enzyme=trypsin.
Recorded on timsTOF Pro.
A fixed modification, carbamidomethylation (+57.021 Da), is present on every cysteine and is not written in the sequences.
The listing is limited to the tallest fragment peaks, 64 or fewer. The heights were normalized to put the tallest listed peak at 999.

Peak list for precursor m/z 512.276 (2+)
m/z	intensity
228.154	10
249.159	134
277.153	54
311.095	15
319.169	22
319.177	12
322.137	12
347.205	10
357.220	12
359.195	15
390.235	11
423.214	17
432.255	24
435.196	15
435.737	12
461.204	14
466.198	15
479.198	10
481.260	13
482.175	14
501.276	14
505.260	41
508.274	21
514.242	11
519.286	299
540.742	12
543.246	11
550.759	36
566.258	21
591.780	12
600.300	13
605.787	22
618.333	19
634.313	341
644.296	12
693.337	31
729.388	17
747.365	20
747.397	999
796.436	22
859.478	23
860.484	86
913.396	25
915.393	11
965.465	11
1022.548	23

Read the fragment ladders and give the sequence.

For the precursor at m/z 512.276 in charge state 2+, the neutral mass is 1022.537 Da.

y series, C-terminal residue first, counted from water plus a proton (19.018):
y ion 319.169: +300.151 = a stretch that the mass alone does not identify
y ion 432.255: +113.086 = L/I
y ion 519.286: +87.031 = S
y ion 634.313: +115.027 = D
y ion 747.397: +113.084 = L/I
y ion 860.484: +113.087 = L/I
From the final y ion to the whole peptide (MH+): 163.06 = Y

The b series goes from the N-terminus, and its starting value is a proton (1.007):
b2 277.153: +276.146 = tentatively L/I + Y, order unknown
b3 390.235: +113.082 = L/I
b4 505.260: +115.025 = D

Sequence with mass gaps: YLLDSL[300.151]. Mass does not tell L from I, so L stands for either.

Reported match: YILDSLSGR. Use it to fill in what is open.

300.151: SGR, 300.155 by calculation
Calculated mass 1022.540 Da; observed 1022.537 Da.

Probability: 0.99
Fragment annotation: a2 (249.159), b2 (277.153), y3 (319.169), b3 (390.235), y4 (432.255), y5-H2O (501.276), b4 (505.260), y5 (519.286), y6 (634.313), y7-H2O (729.388), y7 (747.397), y8 (860.484)